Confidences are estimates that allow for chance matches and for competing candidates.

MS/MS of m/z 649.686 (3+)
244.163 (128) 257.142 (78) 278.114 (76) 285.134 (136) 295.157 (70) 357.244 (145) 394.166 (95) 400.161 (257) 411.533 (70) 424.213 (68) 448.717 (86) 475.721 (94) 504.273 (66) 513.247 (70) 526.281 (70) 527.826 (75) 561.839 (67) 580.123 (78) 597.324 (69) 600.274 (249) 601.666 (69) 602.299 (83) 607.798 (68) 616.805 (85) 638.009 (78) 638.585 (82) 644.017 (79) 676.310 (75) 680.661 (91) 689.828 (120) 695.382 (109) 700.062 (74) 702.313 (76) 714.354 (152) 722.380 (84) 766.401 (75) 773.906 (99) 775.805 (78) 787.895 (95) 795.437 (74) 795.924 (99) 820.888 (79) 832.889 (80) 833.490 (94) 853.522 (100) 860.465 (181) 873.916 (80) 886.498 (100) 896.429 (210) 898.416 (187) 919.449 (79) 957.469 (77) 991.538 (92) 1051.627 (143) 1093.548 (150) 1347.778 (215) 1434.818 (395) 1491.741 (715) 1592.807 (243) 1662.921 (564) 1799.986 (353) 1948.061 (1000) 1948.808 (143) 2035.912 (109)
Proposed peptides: {"FHDISPQAPTHFLVIPK": "secure, 99%"}
Modifications: none
Calculated monoisotopic mass: 1946.0414 Da
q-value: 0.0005
Protein match: Adenosine 5'-monophosphoramidase HINT1 (Hint1, P70349)
Precursor neutral mass: 1946.036 Da
Cleavage: one end was not made by the enzyme
Ion assignments:
- 244.163: y2
- 357.244: y3
- 853.522: y7
- 1051.627: y9
- 561.839: y10(2+)
- 1347.778: y12
- 1434.818: y13
- 1662.921: y15
- 1799.986: y16
- 285.134: b2
- 400.161: b3
- 513.247: b4
- 600.274: b5
- 896.429: b8
- 448.717: b8(2+)
- 689.828: b12(2+)
- 1491.741: b13
- 257.142: a2
- 644.017: parent-NH3(3+)

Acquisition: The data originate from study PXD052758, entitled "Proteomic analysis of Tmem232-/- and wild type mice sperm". Sample origin: Mus musculus. Conditions of this sample: material: sperm from caudal epididymis; time: 8 weeks old; multiplexed genotypes: Tmem232 knockout and wild type. Enzyme used for proteolysis: trypsin. The measurements were made on timsTOF Pro. The software merged each recognised isotope cluster into one peak at charge 1.